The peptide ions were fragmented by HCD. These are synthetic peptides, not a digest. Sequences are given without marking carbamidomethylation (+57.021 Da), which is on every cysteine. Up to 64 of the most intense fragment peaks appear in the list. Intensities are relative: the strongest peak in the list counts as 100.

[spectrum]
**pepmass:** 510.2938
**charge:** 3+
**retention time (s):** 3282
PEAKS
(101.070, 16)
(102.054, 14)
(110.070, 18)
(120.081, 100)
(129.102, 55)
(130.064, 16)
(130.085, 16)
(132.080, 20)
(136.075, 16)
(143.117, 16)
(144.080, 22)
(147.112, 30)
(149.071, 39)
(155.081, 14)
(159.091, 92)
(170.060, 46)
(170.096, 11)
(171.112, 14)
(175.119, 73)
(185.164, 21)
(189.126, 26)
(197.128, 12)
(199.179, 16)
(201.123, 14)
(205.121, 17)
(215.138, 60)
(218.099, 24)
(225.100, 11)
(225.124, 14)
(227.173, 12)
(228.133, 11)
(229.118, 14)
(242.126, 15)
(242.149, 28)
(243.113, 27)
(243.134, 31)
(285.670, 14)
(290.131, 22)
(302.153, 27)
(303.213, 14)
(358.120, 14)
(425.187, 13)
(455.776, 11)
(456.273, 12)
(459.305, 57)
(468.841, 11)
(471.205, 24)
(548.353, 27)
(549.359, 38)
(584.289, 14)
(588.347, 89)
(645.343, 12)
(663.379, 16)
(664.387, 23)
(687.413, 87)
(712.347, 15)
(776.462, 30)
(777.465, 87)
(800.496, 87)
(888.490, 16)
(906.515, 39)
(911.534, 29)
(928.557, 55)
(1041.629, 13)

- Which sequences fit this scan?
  {"WMGLIQLVEGVKR": 0.99}

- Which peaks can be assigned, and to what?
  - 101.070: imm(Q)
- 102.054: imm(E)
- 159.091: imm(W)
- 175.119: y1+
- 285.670: y5-H2O++
- 290.131: a2+
- 302.153: int. MGL
- 303.213: y2+
- 455.776: y8-H2O++
- 456.273: y8-NH3++
- 459.305: y4+
- 588.347: y5+
- 663.379: y12-NH3++
- 687.413: y6+
- 712.347: b6-NH3+
- 800.496: y7+
- 911.534: y8-NH3+
- 928.557: y8+
- 1041.629: y9+

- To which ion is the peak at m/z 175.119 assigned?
  The peak at m/z 175.119 is y1+: the last residue (R), charge 1+.